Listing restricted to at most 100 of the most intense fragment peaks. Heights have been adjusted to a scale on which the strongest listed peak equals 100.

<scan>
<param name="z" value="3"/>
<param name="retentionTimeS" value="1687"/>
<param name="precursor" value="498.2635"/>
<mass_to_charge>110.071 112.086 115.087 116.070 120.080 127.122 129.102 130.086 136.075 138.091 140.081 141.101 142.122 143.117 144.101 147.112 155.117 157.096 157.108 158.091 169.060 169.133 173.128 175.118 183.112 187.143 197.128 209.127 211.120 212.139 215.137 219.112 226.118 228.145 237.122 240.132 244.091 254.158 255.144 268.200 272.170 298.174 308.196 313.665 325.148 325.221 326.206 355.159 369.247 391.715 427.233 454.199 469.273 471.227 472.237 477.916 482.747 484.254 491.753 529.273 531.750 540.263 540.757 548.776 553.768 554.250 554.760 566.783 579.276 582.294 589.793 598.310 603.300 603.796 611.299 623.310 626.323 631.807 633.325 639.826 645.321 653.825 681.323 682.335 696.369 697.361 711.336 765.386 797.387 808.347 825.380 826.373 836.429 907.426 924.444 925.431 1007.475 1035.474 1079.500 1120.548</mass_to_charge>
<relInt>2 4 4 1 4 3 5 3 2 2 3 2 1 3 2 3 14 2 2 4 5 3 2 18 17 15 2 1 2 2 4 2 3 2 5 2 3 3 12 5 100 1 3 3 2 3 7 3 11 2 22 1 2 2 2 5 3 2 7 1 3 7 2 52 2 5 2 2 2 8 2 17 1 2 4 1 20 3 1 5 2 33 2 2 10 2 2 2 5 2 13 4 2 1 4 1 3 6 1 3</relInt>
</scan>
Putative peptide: TLT(-h2o)VNEARPQEPR - probable, 90%
Modified residues: dehydration on T3
Theoretical neutral mass: 1491.7794 Da
Precursor mass error: -7.2 ppm
Share of listed intensity explained: 61%
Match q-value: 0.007
Fragment annotation:
y1	175.118
y2	272.170
y4	529.273
y5	626.323
y5 2+	313.665
y6 2+	391.715
y7 2+	427.233
y8 2+	491.753
y9 2+	548.776
y10 2+	598.310
y11 2+	639.826
y12 2+	696.369
b2	215.137
b3	298.174
y1-H2O	157.108
y1-NH3	158.091
y2-H2O	254.158
y2-NH3	255.144
y7-NH3	836.429
y8-H2O 2+	482.747
y9-NH3 2+	540.263
y10-NH3 2+	589.793
b2-H2O	197.128
a2	187.143
int. T(-h2o)V-CO	155.117
int. T(-h2o)V	183.112
int. PQ	226.118
int. AR	228.145
int. NE	244.091
int. PQE	355.159
int. NEAR	471.227
imm(R-NH3)	112.086

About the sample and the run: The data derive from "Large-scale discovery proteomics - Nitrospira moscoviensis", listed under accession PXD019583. Species of origin: Nitrospira moscoviensis. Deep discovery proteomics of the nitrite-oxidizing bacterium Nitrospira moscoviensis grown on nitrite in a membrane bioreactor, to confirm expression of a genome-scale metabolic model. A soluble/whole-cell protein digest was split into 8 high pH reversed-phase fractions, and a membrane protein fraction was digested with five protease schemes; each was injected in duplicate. Digestion enzyme: trypsin. The instrument in this experiment was Q Exactive.